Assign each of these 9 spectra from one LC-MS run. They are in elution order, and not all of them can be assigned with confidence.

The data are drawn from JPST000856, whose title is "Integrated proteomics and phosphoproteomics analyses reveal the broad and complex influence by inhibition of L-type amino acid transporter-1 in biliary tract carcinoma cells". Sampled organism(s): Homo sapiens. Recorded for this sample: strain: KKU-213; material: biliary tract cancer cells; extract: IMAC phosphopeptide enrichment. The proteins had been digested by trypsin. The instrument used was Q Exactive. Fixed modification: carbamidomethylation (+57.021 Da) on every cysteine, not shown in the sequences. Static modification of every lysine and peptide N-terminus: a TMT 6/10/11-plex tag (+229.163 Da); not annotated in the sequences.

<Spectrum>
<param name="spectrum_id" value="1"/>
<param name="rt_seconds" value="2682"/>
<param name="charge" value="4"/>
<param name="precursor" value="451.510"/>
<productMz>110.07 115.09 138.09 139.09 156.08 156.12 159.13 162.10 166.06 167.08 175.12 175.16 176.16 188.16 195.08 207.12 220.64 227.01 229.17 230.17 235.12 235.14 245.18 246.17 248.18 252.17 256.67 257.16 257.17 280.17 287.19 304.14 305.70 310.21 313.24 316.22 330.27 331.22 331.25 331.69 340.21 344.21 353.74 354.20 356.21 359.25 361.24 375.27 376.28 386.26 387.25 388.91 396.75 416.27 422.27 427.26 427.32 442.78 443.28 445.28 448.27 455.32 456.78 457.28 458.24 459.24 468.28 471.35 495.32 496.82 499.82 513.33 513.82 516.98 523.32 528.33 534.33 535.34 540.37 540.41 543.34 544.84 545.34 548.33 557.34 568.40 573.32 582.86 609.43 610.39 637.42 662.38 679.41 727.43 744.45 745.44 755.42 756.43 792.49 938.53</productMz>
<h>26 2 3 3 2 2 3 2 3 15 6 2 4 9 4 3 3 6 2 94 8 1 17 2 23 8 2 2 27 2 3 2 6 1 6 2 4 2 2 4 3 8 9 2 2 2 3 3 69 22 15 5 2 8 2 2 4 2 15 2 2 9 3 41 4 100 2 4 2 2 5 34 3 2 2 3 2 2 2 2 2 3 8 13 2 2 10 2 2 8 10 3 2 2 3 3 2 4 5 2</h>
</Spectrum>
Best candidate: GGDPKLS(ph)PHK
Confidence: very strong
Next best: -
Chemical formula: C69[13C]12H135N17[15N]3O23P
Theoretical neutral mass: 1802.0060 Da
Source protein: Immortalization up-regulated protein (IMUP, Q9GZP8)
Neutral mass: 1802.011 Da
Termini: one end was not made by the enzyme
Annotation:
ion	m/z
imm H	110.07
PH-CO internal	207.12
tag ion	230.17
PH internal	235.12
y_2++	257.17
b_1	287.19
y_3++	305.70
a_2	316.22
y_4-H3PO4++	340.21
b_2	344.21
y_1-NH3	359.25
y_1	376.28
y_5-H3PO4++	396.75
PK-CO internal	427.32
b_5-H2O++	448.27
PK internal	455.32
b_5++	457.28
b_3	459.24
KL internal	471.35
y_2-H2O	495.32
y_2	513.33
b_6++	513.82
b_7-H3PO4++	548.33
PKL internal	568.40
y_3	610.39
y_4-H3PO4	679.41
y_5-H3PO4	792.49

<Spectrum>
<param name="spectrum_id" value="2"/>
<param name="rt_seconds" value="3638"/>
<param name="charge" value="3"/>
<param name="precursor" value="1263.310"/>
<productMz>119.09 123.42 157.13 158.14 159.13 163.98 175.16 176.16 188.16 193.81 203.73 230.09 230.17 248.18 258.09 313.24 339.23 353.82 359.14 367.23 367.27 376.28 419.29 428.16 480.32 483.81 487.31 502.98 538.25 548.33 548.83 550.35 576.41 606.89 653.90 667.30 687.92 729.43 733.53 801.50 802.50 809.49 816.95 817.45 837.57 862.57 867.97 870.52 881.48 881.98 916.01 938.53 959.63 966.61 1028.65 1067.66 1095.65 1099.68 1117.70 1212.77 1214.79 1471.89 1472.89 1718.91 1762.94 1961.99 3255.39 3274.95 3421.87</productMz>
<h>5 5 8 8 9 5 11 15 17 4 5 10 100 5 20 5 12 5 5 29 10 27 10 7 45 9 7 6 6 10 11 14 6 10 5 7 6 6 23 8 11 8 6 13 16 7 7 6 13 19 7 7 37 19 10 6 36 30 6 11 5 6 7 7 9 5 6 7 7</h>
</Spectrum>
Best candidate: HIKEEPLS(ph)EEEPCTSTAIAS(ph)PEKK at M+1
Confidence: very strong
Next best: -
Chemical formula: C147[13C]16H270N34[15N]4O57P2S
Theoretical neutral mass: 3785.9011 Da
Source protein: Nucleolar protein 58 (NOP58, Q9Y2X3)
Neutral mass: 3786.908 Da (M+1 peak)
Annotation:
ion	m/z
PC-CO internal	230.09
tag ion	230.17
PC internal	258.09
a_1	339.23
PCT internal	359.14
b_1	367.23
y_2++	367.27
y_1	376.28
b_3++	419.29
b_2	480.32
b_4++	483.81
KE internal	487.31
b_5++	548.33
b_5++ isotope	548.83
y_6-H3PO4++	550.35
y_7-H3PO4++	606.89
b_8-H3PO4++	687.92
IKEE internal	729.43
y_2	733.53
b_10-H3PO4++	816.95
b_10-H3PO4++ isotope	817.45
b_3	837.57
y_3	862.57
b_11-H3PO4++	881.48
b_11-H3PO4++ isotope	881.98
y_4	959.63
b_4	966.61
y_5-H3PO4	1028.65
a_5	1067.66
b_5	1095.65
y_6-H3PO4	1099.68
y_7-H3PO4	1212.77
y_10-H3PO4	1471.89
y_10-H3PO4 isotope	1472.89

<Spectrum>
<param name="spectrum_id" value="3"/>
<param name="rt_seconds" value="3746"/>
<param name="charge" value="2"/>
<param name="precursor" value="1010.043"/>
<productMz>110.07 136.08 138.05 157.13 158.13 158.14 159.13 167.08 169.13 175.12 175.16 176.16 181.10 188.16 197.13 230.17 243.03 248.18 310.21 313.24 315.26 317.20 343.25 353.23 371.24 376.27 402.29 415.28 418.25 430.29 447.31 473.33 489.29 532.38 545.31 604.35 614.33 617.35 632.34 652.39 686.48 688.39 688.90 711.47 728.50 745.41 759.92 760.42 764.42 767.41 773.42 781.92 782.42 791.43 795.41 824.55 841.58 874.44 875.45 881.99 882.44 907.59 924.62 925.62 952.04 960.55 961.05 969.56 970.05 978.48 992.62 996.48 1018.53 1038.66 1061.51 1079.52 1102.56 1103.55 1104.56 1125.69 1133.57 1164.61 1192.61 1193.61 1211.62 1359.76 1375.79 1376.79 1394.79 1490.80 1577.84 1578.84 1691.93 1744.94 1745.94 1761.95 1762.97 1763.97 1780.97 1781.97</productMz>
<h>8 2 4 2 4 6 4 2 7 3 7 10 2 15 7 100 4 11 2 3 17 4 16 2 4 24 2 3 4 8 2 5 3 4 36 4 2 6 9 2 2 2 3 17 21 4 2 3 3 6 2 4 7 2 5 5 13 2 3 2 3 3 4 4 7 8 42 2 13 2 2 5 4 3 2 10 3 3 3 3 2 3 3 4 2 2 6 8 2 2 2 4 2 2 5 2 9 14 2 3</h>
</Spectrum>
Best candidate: LSDSYSNT(ph)LPVRK at M+1
Confidence: very strong
Next best: -
Chemical formula: C80[13C]8H147N20[15N]2O29P
Theoretical neutral mass: 2017.0651 Da
Source protein: BAR/IMD domain-containing adapter protein 2 (BAIAP2, Q9UQB8)
Neutral mass: 2018.071 Da (M+1 peak)
Annotation:
ion	m/z
imm Y	136.08
tag ion	230.17
LPV internal	310.21
a_1	315.26
b_1	343.25
PVR internal	353.23
y_1	376.27
a_2	402.29
b_2	430.29
y_2	532.38
b_3	545.31
a_4	604.35
b_4-H2O	614.33
b_4	632.34
y_10-H3PO4++	688.39
y_10-H3PO4++ isotope	688.90
y_4-NH3	711.47
y_4	728.50
a_5	767.41
b_5	795.41
y_5-NH3	824.55
y_5	841.58
b_6	882.44
y_6-H3PO4	924.62
y_6-H3PO4 isotope	925.62
parent-H3PO4++	960.55
parent-H3PO4++ isotope	961.05
b_7-H2O	978.48
b_7	996.48
y_7-H3PO4	1038.66
b_8-H3PO4	1079.52
y_8-H3PO4	1125.69
b_9-H3PO4	1192.61
b_9-H3PO4 isotope	1193.61
y_10-H3PO4	1375.79
y_10-H3PO4 isotope	1376.79
y_11-H3PO4	1490.80
y_12-H3PO4	1577.84
y_12-H3PO4 isotope	1578.84

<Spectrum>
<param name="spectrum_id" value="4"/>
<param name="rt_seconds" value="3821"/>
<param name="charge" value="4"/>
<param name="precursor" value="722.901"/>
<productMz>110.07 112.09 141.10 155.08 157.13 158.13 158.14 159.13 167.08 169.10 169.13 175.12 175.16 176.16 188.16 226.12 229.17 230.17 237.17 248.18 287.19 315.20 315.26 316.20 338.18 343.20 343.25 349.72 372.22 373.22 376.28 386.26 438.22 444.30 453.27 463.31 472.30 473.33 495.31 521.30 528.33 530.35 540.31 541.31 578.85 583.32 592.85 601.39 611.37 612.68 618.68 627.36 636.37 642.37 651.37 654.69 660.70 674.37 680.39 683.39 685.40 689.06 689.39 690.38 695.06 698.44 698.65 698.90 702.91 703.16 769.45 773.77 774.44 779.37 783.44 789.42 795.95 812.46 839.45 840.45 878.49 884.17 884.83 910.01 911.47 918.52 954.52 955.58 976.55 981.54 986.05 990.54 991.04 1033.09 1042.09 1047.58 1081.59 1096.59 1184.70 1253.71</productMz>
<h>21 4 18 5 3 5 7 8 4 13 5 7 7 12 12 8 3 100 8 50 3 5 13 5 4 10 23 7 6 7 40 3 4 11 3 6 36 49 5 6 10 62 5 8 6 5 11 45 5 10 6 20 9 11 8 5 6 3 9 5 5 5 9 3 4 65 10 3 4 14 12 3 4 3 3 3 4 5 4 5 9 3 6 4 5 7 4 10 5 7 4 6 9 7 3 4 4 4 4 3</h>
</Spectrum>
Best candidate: LEPKEESPT(ph)RIN(deam)GSIPAGPK
Confidence: moderate
Next best: LEPKEES(ph)PTRINGSIPAGPK at M+1 (very weak)
Source protein: NAD-dependent protein deacylase sirtuin-6 (SIRT6, Q8N6T7)
Neutral mass: 2887.575 Da
Annotation (first sequence):
ion	m/z
imm R-NH3	112.09
PA-CO internal	141.10
GP internal	155.08
PA internal	169.10
PAG internal	226.12
tag ion	230.17
y_2++	237.17
a_1	315.26
b_1	343.25
y_5++	349.72
y_1	376.28
a_2	444.30
b_2	472.30
y_2	473.33
b_5++	528.33
y_3	530.35
b_6++	592.85
y_4	601.39
b_7-H2O++	627.36
b_7++	636.37
y_5	698.44
b_12-H3PO4++	918.52
y_8	955.58
b_14-H3PO4++	990.54
b_14-H3PO4++ isotope	991.04
b_6	1184.70
b_7-H2O	1253.71

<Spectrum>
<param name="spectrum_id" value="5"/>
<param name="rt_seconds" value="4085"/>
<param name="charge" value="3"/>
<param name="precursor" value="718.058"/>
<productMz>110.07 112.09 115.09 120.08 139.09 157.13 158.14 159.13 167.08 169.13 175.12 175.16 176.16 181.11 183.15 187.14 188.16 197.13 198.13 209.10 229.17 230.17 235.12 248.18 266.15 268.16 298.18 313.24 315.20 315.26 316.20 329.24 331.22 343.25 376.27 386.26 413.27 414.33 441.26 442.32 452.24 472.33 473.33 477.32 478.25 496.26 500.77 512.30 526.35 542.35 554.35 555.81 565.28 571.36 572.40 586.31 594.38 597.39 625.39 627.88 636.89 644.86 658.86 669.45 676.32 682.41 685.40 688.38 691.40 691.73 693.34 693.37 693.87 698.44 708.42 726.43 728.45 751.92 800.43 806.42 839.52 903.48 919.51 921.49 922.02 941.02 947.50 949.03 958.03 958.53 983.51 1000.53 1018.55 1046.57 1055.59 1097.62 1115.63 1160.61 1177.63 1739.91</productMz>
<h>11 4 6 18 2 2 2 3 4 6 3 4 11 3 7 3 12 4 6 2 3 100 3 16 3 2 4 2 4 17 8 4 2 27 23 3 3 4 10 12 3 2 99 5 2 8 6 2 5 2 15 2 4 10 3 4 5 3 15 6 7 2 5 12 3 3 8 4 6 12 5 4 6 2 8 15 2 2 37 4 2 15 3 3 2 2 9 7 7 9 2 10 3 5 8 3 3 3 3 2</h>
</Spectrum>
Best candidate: LVENDFVGGRS(ph)PVPK
Confidence: very strong
Next best: -
Chemical formula: C88[13C]8H157N22[15N]2O29P
Theoretical neutral mass: 2151.1495 Da
Source protein: Plakophilin-2 (PKP2, Q99959)
Neutral mass: 2151.152 Da
Termini: one end was not made by the enzyme
Annotation:
ion	m/z
imm R-NH3	112.09
imm F	120.08
tag ion	230.17
a_1	315.26
b_1	343.25
y_1	376.27
a_2	414.33
b_2	442.32
y_2	473.33
y_9-H3PO4++	554.35
b_3	571.36
y_3	572.40
y_10-H3PO4++	627.88
b_10++	658.86
y_4	669.45
b_4	685.40
b_11-H3PO4++	693.37
b_11-H3PO4++ isotope	693.87
b_5	800.43
a_6	919.51
b_6	947.50
b_7	1046.57
b_9	1160.61

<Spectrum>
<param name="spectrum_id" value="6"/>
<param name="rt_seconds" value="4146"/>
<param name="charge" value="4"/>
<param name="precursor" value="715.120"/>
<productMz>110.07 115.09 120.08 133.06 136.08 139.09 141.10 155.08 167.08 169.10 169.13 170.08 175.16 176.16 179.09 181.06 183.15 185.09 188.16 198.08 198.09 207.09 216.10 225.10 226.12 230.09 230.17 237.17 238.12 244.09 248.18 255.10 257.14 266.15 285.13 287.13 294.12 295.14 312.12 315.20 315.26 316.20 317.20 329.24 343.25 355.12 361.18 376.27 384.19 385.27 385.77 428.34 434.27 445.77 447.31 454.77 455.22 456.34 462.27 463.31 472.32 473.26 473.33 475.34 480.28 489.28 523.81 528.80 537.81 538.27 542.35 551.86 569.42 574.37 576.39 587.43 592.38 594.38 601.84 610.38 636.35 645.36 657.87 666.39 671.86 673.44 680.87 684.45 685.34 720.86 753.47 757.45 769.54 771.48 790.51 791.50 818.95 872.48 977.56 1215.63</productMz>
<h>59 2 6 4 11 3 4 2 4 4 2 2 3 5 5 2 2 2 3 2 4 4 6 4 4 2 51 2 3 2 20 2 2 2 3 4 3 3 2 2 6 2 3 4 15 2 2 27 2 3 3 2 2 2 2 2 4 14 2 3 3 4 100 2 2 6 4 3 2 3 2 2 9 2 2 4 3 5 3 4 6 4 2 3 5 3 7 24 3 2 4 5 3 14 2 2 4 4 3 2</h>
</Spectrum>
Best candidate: IILN(deam)S(ph)HSPAGSAAISQQDFHPK
Confidence: strong
Next best: -
Chemical formula: C118[13C]8H200N31[15N]2O40P
Theoretical neutral mass: 2856.4577 Da
Source protein: Ubiquitin carboxyl-terminal hydrolase 24 (USP24, Q9UPU5)
Neutral mass: 2856.451 Da
Annotation:
ion	m/z
imm H	110.07
imm F	120.08
PA-CO internal	141.10
SP-H2O internal	167.08
PA internal	169.10
SP internal	185.09
SQ-H2O internal	198.09
HS-H2O internal	207.09
SQ internal	216.10
HS internal	225.10
PAG internal	226.12
tag ion	230.17
y_2++	237.17
QD internal	244.09
FH-CO internal	257.14
FH internal	285.13
AGSA internal	287.13
a_1	315.26
b_1	343.25
y_1	376.27
PAGSA internal	384.19
a_2	428.34
b_6-H3PO4++	445.77
PAGSAA internal	455.22
b_2	456.34
y_2	473.33
b_7-H3PO4++	489.28
b_8-H3PO4++	537.81
b_7++	538.27
b_3	569.42
y_3-H2O	592.38
b_10-H3PO4++	601.84
y_3	610.38
b_11-H3PO4++	645.36
b_12-H3PO4++	680.87
b_4	684.45
b_11-H2O++	685.34
b_12-H2O++	720.86
b_5-H3PO4	753.47
y_4	757.45
y_5	872.48
b_7-H3PO4	977.56
y_8	1215.63

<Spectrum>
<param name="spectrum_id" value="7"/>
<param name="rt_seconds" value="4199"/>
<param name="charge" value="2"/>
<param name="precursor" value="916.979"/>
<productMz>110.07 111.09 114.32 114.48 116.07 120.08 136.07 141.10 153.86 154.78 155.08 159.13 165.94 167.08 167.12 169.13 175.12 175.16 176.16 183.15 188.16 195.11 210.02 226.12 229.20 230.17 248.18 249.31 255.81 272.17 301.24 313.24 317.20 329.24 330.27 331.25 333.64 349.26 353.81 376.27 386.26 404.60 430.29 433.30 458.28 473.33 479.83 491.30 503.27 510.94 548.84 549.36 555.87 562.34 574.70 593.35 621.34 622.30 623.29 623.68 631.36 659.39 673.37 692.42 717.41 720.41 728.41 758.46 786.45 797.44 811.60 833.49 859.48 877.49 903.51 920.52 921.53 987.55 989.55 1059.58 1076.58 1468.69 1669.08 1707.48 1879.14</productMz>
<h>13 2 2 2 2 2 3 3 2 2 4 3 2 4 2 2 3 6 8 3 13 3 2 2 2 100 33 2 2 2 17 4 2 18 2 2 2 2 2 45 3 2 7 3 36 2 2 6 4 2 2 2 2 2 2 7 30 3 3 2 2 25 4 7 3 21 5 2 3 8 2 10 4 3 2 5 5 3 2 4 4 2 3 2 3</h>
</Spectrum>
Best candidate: VEYVLSSS(ph)PADK
Confidence: strong
Next best: VEYVLSS(ph)SPADK (very weak)
Chemical formula: C73[13C]8H132N15[15N]2O28P
Theoretical neutral mass: 1831.9374 Da
Source protein: Pumilio homolog 2 (PUM2, Q8TB72)
Neutral mass: 1831.943 Da
Termini: one end was not made by the enzyme
Annotation (first sequence):
ion	m/z
imm Y	136.07
tag ion	230.17
a_1	301.24
b_1	329.24
y_1	376.27
a_2	430.29
b_2	458.28
y_2	491.30
y_3	562.34
a_3	593.35
b_3	621.34
y_4	659.39
a_4	692.42
b_4	720.41
y_5-H3PO4	728.41
b_5	833.49
b_6	920.52
b_7-H2O	989.55
b_8-H3PO4	1076.58

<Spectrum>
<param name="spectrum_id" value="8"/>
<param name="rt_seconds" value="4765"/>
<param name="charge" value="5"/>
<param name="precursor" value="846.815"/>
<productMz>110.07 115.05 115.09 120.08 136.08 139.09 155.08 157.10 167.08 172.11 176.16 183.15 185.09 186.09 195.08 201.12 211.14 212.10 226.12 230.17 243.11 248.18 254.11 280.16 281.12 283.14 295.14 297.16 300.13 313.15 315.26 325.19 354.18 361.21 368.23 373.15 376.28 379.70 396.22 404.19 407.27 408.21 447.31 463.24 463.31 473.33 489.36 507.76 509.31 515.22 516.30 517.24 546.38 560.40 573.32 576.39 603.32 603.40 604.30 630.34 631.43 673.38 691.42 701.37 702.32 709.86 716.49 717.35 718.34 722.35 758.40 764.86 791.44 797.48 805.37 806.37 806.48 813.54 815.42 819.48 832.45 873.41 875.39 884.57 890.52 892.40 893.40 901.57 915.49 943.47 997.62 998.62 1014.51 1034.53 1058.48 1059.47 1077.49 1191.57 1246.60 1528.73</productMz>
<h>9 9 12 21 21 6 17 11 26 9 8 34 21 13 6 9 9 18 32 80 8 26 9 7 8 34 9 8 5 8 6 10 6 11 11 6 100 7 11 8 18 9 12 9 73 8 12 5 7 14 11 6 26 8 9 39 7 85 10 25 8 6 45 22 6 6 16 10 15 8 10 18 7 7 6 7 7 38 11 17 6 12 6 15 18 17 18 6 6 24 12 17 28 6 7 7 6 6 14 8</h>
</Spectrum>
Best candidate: ASGAGGAGGQAYS(ph)PGQPQGLLGPQAYGQGFGGGQAQDLSK at M+1
Confidence: strong
Next best: -
Chemical formula: C174[13C]8H281N50[15N]2O62P
Theoretical neutral mass: 4228.0381 Da
Source protein: Proline-rich protein 12 (PRR12, Q9ULL5)
Neutral mass: 4229.039 Da (M+1 peak)
Annotation:
ion	m/z
imm F	120.08
imm Y	136.08
GAG internal	186.09
tag ion	230.17
GGQ internal	243.11
PGQ internal	283.14
PQA internal	297.16
GGGQ internal	300.13
QPQ internal	354.18
y_1	376.28
PQGL internal	396.22
y_2	463.31
PQGLL internal	509.31
b_4	516.30
PQAYG internal	517.24
b_5	573.32
y_3	576.39
b_6	630.34
a_7	673.38
y_4	691.42
b_7	701.37
b_8	758.40
b_9	815.42
y_5	819.48
y_6	890.52
a_10	915.49
b_10	943.47
b_11	1014.51
b_13-H3PO4	1246.60
b_16-H3PO4	1528.73

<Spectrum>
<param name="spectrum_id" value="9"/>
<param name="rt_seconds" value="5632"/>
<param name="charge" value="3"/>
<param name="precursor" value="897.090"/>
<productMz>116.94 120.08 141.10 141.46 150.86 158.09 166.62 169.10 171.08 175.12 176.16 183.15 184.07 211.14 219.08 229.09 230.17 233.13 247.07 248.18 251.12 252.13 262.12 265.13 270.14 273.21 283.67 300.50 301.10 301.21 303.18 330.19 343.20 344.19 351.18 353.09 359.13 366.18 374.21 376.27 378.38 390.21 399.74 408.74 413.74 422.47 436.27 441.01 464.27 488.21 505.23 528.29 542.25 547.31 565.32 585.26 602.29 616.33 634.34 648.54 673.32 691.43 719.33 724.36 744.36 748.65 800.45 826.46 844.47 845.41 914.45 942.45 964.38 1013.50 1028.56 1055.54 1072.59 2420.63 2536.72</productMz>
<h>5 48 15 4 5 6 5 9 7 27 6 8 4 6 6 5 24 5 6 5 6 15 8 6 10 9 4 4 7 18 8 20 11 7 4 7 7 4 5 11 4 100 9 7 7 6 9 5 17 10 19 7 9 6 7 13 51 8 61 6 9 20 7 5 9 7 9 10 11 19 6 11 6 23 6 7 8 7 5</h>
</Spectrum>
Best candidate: AYTS(ph)PLIDMFNNPATAAPN(deam)SQR
Confidence: strong
Next best: -
Chemical formula: C111[13C]4H179N29[15N]O40PS
Theoretical neutral mass: 2688.2458 Da
Source protein: BAR/IMD domain-containing adapter protein 2-like 1 (BAIAP2L1, Q9UHR4)
Neutral mass: 2688.248 Da
Annotation:
ion	m/z
imm F	120.08
PA-CO internal	141.10
y_1-NH3	158.09
PA internal	169.10
y_1	175.12
PL-CO internal	183.15
PL internal	211.14
DM-CO internal	219.08
NN internal	229.09
tag ion	230.17
DM internal	247.07
PAT-H2O internal	252.13
FN internal	262.12
PAT internal	270.14
a_1	273.21
b_1	301.21
y_2	303.18
y_3	390.21
a_2	436.27
b_2	464.27
y_4-NH3	488.21
y_4	505.23
b_3-H2O	547.31
b_3	565.32
y_5-NH3	585.26
y_5	602.29
b_4-H3PO4	634.34
y_6	673.32
y_7	744.36
b_6-H3PO4	844.47
y_8	845.41
a_6	914.45
b_6	942.45
y_10	1013.50
b_7	1055.54
b_8-H3PO4	1072.59